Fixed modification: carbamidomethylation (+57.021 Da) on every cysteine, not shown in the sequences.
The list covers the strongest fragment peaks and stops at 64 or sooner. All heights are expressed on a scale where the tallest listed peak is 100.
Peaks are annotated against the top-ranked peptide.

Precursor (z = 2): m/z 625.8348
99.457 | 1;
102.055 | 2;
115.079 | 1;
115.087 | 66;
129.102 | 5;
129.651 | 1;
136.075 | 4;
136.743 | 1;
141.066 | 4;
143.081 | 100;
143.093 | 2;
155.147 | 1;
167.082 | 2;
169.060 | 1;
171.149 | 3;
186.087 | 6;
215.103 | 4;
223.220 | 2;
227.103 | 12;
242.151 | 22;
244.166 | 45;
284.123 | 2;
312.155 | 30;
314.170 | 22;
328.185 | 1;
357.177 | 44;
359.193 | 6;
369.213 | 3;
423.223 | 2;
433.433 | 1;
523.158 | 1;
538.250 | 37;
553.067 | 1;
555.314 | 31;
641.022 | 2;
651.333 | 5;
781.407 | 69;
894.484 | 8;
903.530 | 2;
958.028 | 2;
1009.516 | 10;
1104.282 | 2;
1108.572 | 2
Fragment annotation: 244.166 -> y2 +PK | 359.193 -> y3 +D | 555.314 -> y5 +PV | 781.407 -> y7 +PE | 894.484 -> y8 +L | 1009.516 -> y9 +D | 143.081 -> b1 +(carb)-V | 242.151 -> b2 +V | 357.177 -> b3 +D | 129.102 -> y1-H2O | 115.087 -> a1 | 215.103 -> int. VD | 227.103 -> int. PE | 312.155 -> int. PVD | 328.185 -> int. VDL | 423.223 -> int. PEPV | 538.250 -> int. PEPVD | 102.055 -> immonium E
Interpretation: (carb)-VVDLPEPVDPK - 0.90
Formula: C56H91N13O19
Precursor mass error: -0.3 ppm
Share of listed intensity explained: 87%
Source protein: Heat shock protein Hsp20 (hsp20-4, A0A060HNB5)
Protein's organism: Nitrososphaera viennensis
Observed mass: 1249.655 Da
Order not shown by the fragments: P5-E6, P7-V8, P10-K11

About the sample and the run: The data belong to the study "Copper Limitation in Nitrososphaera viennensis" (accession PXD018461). The sample originates from Nitrososphaera viennensis EN76. Sample conditions: strain: EN76; material: cells; treatment: copper limitation (TETA chelator); time: 13 days; extract: TRIzol protein extract. Proteins were digested with trypsin. Instrument of acquisition: Q Exactive Plus. These are deconvoluted peaks, so an ion of higher charge, the precursor included, can appear at its 1+ m/z.